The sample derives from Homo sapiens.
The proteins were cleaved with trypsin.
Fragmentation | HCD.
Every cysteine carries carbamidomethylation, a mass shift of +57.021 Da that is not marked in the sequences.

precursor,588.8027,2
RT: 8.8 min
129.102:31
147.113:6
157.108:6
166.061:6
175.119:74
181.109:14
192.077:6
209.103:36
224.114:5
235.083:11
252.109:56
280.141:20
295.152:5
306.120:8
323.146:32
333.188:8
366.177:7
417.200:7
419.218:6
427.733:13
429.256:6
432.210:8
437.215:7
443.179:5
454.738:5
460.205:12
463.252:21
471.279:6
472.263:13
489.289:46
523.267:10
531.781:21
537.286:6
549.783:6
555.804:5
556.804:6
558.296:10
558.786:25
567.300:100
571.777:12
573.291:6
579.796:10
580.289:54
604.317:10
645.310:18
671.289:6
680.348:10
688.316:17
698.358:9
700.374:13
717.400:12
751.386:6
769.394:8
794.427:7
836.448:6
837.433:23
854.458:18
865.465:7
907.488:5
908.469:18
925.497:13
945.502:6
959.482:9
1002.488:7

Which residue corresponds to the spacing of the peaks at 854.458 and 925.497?
For a gap of 71.039, the match is alanine (A), with residue mass 71.037.

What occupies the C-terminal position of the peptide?
Arginine [R].

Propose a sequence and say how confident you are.
[+43.0058]-AHAHLDTGRR 0.99

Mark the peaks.
157.108 [y(1)-H2O]; 175.119 [y(1)]; 181.109 [HA-CO internal]; 209.103 [HA internal]; 224.114 [a(2)]; 252.109 [b(2)]; 295.152 [a(3)]; 323.146 [b(3)]; 366.177 [HLD internal]; 419.218 [y(7)-NH3²⁺]; 427.733 [y(7)²⁺]; 432.210 [a(4)]; 437.215 [AHLD internal]; 454.738 [y(8)-NH3²⁺]; 460.205 [b(4)]; 463.252 [y(8)²⁺]; 471.279 [y(4)-H2O]; 472.263 [y(4)-NH3]; 489.289 [y(4)]; 523.267 [y(9)-NH3²⁺]; 531.781 [y(9)²⁺]; 573.291 [b(5)]; 579.796 [precursor-H2O²⁺]; 580.289 [precursor-NH3²⁺]; 604.317 [y(5)]; 688.316 [b(6)]; 700.374 [y(6)-NH3]; 717.400 [y(6)]; 836.448 [y(7)-H2O]; 837.433 [y(7)-NH3]; 854.458 [y(7)]; 907.488 [y(8)-H2O]; 908.469 [y(8)-NH3]; 925.497 [y(8)]; 1002.488 [b(9)]

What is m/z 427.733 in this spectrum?
The peak at m/z 427.733 comes from y(7)²⁺, that is, the last 7 residues (HLDTGRR), charge 2+.